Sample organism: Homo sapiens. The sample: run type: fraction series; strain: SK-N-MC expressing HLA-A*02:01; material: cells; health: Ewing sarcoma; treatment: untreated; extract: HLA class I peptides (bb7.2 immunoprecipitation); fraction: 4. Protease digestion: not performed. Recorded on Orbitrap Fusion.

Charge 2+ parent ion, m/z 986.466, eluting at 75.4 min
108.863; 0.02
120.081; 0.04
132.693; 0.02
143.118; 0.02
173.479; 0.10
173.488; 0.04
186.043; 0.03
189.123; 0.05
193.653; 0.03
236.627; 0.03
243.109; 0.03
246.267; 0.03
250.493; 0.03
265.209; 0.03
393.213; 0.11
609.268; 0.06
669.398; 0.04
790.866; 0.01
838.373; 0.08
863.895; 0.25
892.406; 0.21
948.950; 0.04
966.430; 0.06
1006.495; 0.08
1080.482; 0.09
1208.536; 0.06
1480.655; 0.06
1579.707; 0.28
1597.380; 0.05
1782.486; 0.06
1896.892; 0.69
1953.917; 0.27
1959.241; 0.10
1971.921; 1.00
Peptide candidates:
1. LQM(+15.99)GYTQGANQSGQVFGLG (0.99)
Backbone bonds with an ion: 9 of 18
Neutral mass: 1970.917 Da
Fragment matches: 1971.921 [precursor], 1896.892 [b18], 1579.707 [b15], 393.213 [y4], 1080.482 [b10], 838.373 [b7], 1006.495 [y10], 609.268 [b5], 1480.655 [b14], 966.430 [b9], 1208.536 [b11], 189.123 [y2], 120.081 [immonium F], 243.109 [int NQ]